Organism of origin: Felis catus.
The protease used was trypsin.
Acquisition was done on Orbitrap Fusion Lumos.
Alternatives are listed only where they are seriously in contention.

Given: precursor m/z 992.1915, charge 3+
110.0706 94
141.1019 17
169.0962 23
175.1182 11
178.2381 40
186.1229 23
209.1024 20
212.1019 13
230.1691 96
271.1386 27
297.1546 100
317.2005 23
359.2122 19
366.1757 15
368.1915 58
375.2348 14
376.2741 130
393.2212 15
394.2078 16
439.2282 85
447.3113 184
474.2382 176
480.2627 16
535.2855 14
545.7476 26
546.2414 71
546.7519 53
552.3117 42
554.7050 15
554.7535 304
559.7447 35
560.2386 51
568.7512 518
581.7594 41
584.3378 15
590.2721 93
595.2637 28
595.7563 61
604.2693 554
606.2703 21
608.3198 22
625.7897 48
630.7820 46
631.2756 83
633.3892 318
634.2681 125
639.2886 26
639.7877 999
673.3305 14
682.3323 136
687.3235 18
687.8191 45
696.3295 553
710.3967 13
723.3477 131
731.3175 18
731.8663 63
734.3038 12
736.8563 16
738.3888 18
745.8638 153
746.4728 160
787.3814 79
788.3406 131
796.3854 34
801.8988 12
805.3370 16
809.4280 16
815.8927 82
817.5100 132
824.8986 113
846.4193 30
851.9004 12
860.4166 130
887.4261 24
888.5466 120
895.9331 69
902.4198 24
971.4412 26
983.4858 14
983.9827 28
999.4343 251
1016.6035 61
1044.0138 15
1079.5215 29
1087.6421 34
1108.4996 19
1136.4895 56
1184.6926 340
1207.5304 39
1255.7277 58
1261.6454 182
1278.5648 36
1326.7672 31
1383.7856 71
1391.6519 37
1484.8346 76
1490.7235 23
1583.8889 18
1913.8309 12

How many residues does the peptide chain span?
It contains 25 residues.

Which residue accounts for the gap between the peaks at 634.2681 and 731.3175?
The spacing of 97.0494 matches proline (P), whose residue mass is 97.0528.

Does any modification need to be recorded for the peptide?
Yes: a TMT 6/10/11-plex tag on the N-terminus, carbamidomethylation on C3 and a TMT 6/10/11-plex tag on K25.

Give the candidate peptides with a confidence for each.
(tmt)-EDC(cam)PGPNHAALVTGAAPAQAALWAK(tmt) [very high]

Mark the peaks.
| m/z | ion |
|---|---|
| 376.2741 | y1 |
| 447.3113 | y2 |
| 633.3892 | y3 |
| 317.2005 | y3^2 |
| 746.4728 | y4 |
| 817.5100 | y5 |
| 888.5466 | y6 |
| 1016.6035 | y7 |
| 1087.6421 | y8 |
| 1184.6926 | y9 |
| 1255.7277 | y10 |
| 1326.7672 | y11 |
| 1383.7856 | y12 |
| 1484.8346 | y13 |
| 359.2122 | b1 |
| 474.2382 | b2 |
| 634.2681 | b3 |
| 731.3175 | b4 |
| 788.3406 | b5 |
| 999.4343 | b7 |
| 1136.4895 | b8 |
| 568.7512 | b8^2 |
| 1207.5304 | b9 |
| 604.2693 | b9^2 |
| 1278.5648 | b10 |
| 639.7877 | b10^2 |
| 1391.6519 | b11 |
| 696.3295 | b11^2 |
| 1490.7235 | b12 |
| 745.8638 | b12^2 |
| 796.3854 | b13^2 |
| 824.8986 | b14^2 |
| 860.4166 | b15^2 |
| 895.9331 | b16^2 |
| 1044.0138 | b19^2 |
| 1079.5215 | b20^2 |
| 584.3378 | y9-17^2 |
| 559.7447 | b8-18^2 |
| 560.2386 | b8-17^2 |
| 595.2637 | b9-18^2 |
| 595.7563 | b9-17^2 |
| 630.7820 | b10-18^2 |
| 631.2756 | b10-17^2 |
| 687.3235 | b11-18^2 |
| 687.8191 | b11-17^2 |
| 736.8563 | b12-18^2 |
| 787.3814 | b13-18^2 |
| 815.8927 | b14-18^2 |
| 851.9004 | b15-17^2 |
| 887.4261 | b16-17^2 |
| 606.2703 | a3 |
| 971.4412 | a7 |
| 1108.4996 | a8 |
| 141.1019 | int AP-28 |
| 169.0962 | int AP |
| 209.1024 | int HA |
| 212.1019 | int PN |
| 271.1386 | int AQA |
| 297.1546 | int PAQ |
| 366.1757 | int PGPN |
| 368.1915 | int APAQ |
| 393.2212 | int HAAL |
| 439.2282 | int PAQAA |
| 552.3117 | int PAQAAL |
| 110.0706 | Imm-H |
| 230.1691 | tag ion |

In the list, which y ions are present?
y1, y2, y3, y4, y5, y6, y7, y8, y9, y10, y11, y12 and y13.

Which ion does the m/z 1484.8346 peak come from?
Peak at m/z 1484.8346, assigned y13: the last 13 residues (TGAAPAQAALWAK), charge 1+.